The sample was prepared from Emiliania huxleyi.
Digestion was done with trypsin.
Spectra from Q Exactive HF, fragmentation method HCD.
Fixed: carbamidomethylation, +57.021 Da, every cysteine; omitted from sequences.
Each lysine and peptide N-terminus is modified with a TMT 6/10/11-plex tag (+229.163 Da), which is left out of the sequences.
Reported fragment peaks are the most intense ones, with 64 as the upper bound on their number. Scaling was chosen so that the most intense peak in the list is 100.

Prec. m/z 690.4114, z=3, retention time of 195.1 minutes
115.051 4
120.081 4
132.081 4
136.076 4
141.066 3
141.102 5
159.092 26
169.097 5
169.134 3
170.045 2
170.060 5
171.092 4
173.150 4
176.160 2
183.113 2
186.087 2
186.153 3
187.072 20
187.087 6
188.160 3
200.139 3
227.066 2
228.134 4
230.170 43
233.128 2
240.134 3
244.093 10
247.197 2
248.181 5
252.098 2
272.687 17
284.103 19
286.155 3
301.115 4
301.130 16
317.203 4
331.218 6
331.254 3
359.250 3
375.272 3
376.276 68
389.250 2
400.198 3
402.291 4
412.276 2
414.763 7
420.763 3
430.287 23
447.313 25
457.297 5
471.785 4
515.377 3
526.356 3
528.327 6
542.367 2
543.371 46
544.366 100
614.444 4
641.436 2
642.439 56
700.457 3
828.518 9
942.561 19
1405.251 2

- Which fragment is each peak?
  376.28 -> y1, 447.31 -> y2, 544.37 -> y3, 272.69 -> y3^2, 700.46 -> y5, 331.22 -> b1, 430.29 -> b2, 543.37 -> b3, 642.44 -> b4, 828.52 -> b5, 942.56 -> b6, 359.25 -> y1-NH3, 526.36 -> y3-H2O, 412.28 -> b2-H2O, 402.29 -> a2, 515.38 -> a3, 614.44 -> a4, 115.05 -> int(GG), 141.10 -> int(PA-CO), 169.10 -> int(PA), 186.09 -> int(AGG), 187.07 -> int(GE), 200.14 -> int(NL-CO), 228.13 -> int(NL), 244.09 -> int(GGE), 286.16 -> int(VW), 301.12 -> int(GGEG), 301.13 -> int(WN), 400.20 -> int(VWN), 159.09 -> immonium W, 230.17 -> intact tag

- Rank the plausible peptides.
  1. TVIVWNLAGGEGVPAK, 99%

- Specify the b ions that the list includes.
  b1, b2, b3, b4, b5 and b6.

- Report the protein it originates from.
  Receptor of activated protein kinase C (EHUX00137_LOCUS44267, R1BX73), residues 39 to 54.

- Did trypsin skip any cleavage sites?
  Count: 0.